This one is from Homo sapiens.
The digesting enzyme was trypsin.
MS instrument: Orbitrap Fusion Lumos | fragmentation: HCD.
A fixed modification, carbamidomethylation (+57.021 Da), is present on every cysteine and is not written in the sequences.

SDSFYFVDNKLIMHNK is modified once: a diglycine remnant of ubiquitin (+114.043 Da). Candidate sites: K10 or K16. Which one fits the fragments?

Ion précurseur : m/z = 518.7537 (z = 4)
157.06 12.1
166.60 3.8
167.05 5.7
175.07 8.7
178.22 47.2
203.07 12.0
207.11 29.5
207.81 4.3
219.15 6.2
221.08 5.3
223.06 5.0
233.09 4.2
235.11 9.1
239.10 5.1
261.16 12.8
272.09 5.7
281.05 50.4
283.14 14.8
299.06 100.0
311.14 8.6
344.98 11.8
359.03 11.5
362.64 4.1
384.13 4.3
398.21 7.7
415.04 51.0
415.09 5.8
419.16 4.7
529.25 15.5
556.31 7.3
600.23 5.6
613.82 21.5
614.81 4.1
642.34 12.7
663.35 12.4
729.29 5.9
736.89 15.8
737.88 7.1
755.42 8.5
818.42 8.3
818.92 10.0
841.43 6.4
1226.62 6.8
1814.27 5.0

K10 accounts for y4 at 529.25, y5 at 642.34 and y6 at 755.42, which K16 cannot do. Site: K10. Peptide: SDSFYFVDNK[GG]LIMHNK.

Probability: 0.99
Fragment annotation: 261.16 [y2 +NK]; 398.21 [y3 +H]; 529.25 [y4 +M]; 642.34 [y5 +I]; 755.42 [y6 +L]; 556.31 [y8++ +NK[GG]]; 1226.62 [y9 +D]; 613.82 [y9++]; 663.35 [y10++ +V]; 736.89 [y11++ +F]; 818.42 [y12++ +Y]; 203.07 [b2 +SD]; 600.23 [b5 +SFY]; 272.09 [b3-H2O]; 419.16 [b4-H2O]; 729.29 [b6-H2O]; 175.07 [a2]; 818.92 [y12++ M+1]